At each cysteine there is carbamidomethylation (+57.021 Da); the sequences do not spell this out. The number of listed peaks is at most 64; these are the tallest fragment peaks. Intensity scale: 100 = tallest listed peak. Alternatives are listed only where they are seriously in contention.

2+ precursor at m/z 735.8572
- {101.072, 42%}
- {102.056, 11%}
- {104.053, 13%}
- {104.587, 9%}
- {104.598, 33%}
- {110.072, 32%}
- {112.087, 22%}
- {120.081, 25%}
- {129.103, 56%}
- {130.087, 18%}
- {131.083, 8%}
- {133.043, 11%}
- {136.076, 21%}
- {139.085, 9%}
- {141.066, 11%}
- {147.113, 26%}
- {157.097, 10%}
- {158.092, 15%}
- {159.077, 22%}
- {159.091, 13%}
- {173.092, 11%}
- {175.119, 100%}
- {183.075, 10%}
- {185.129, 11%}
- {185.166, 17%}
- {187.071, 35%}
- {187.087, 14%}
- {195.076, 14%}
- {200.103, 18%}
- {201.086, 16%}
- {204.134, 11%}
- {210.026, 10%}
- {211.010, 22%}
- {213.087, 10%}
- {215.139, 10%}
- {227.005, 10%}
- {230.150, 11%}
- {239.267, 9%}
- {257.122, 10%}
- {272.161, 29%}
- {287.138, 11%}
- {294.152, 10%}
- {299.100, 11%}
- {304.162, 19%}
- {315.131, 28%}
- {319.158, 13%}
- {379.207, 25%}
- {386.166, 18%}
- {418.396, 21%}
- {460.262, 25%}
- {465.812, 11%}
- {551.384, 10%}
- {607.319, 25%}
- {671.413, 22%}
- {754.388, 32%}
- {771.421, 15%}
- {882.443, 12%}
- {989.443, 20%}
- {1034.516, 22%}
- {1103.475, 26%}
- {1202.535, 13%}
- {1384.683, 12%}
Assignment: GEQAWQPVDRER
Confidence: near certain
Molecular formula: C62H95N21O21 | Precursor error: -0.9 ppm | Matched intensity: 35% | Bond coverage: 7 of 11 | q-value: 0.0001 | Protein: Dihydroxy-acid dehydratase 1 (ilvD1, Q7WQA2) | Position in protein: 579-590 | Taxon: Bordetella bronchiseptica | Measured neutral mass: 1469.700 Da
Identified fragments: y1 at 175.119 | imm Q at 101.072 | b2 at 187.071 | y6-NH3 at 754.388 | b3 at 315.131 | y3 at 460.262 | imm R-NH3 at 112.087 | a2 at 159.077 | y2 at 304.162 | b4 at 386.166 | y1-NH3 at 158.092 | y6 at 771.421 | imm W at 159.091 | y7-NH3 at 882.443 | imm E at 102.056 | a3 at 287.138

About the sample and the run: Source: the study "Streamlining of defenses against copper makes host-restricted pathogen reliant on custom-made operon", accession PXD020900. The sample was taken from Bordetella bronchiseptica. Recorded for this sample: material: cells; medium: Stainer-Scholte medium. Protease for the digest: trypsin. For these measurements the instrument was Q Exactive.